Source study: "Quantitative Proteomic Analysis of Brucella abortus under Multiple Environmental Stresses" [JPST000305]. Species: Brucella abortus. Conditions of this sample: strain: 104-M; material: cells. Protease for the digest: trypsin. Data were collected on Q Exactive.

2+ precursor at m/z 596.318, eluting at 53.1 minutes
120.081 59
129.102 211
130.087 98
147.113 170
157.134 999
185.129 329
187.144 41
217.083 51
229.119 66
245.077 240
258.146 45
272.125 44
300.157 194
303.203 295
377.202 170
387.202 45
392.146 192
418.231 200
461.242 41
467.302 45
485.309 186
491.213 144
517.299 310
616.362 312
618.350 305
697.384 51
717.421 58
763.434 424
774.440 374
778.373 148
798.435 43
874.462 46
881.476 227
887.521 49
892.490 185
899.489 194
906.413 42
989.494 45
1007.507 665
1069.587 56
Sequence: ALDEFVVDGVK [0.99]
Mods: none
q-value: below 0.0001
From protein: Biotin carboxylase (accC, Q57DK3)
Protein positions: 404-414
Residues whose order the peaks leave open: A1-L2, G9-V10
Peak assignments: y1 = 147.113, y3 = 303.203, y4 = 418.231, y5 = 517.299, y6 = 616.362, y7 = 763.434, y8 = 892.490, y9 = 1007.507, b2 = 185.129, b3 = 300.157, y1-H2O = 129.102, y1-NH3 = 130.087, y8-H2O = 874.462, y9-H2O = 989.494, a2 = 157.134, int DE-CO = 217.083, int LD = 229.119, int DE = 245.077, int VDG = 272.125, int DEF = 392.146, int FVVD = 461.242, int DEFV = 491.213, F immonium = 120.081
Likely interfering peptide: KGVSLPDTTLGVGALTEK (3+, m/z 596.00): y3 = 377.202, b5 = 485.309, y6 = 618.350, y7 = 717.421, y8 = 774.440, b8 = 798.435, y9 = 887.521, b9 = 899.489, b11 = 1069.587